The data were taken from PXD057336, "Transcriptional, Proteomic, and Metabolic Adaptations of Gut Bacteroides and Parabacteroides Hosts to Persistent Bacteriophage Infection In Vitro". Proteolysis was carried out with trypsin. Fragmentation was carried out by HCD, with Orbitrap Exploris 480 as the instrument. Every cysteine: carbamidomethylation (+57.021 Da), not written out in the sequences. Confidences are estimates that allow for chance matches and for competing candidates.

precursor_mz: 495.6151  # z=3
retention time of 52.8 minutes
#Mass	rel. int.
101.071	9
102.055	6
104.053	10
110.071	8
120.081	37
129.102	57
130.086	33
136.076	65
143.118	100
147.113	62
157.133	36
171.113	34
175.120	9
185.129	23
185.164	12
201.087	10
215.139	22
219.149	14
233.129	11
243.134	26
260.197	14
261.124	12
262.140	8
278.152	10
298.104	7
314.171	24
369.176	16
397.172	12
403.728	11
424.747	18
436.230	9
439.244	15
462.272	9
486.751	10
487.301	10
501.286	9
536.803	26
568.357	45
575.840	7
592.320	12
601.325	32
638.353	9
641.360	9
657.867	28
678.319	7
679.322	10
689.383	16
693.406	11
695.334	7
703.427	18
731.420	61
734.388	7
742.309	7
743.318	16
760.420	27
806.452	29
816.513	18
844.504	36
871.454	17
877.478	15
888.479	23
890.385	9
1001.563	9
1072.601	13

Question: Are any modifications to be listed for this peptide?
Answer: No modifications to list.

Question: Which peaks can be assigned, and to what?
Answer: 147.113 -> y1 +K; 262.140 -> y2 +D; 689.383 -> y6; 760.420 -> y7 +A; 888.479 -> y8 +Q; 1001.563 -> y9 +I; 501.286 -> y9^2; 1072.601 -> y10 +A; 536.803 -> y10^2; 601.325 -> y11^2 +E; 657.867 -> y12^2 +I; 171.113 -> b2 +AV; 129.102 -> y1-H2O; 130.086 -> y1-NH3; 871.454 -> y8-NH3; 436.230 -> y8-NH3^2; 592.320 -> y11-H2O^2; 143.118 -> a2; 314.171 -> IEA internal; 101.071 -> Imm-Q; 102.055 -> Imm-E

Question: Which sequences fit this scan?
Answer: AVIEAIQAGKEIDK
Probability: 0.99

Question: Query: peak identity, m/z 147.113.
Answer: You are looking at y1 at m/z 147.113, which corresponds to the last residue (K), charge 1+.

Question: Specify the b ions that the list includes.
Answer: b2.

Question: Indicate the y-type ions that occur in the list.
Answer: y1, y2, y6, y7, y8, y9, y10, y11 and y12.

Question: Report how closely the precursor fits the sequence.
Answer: The theoretical m/z is 495.6155, which gives an error of -0.8 ppm.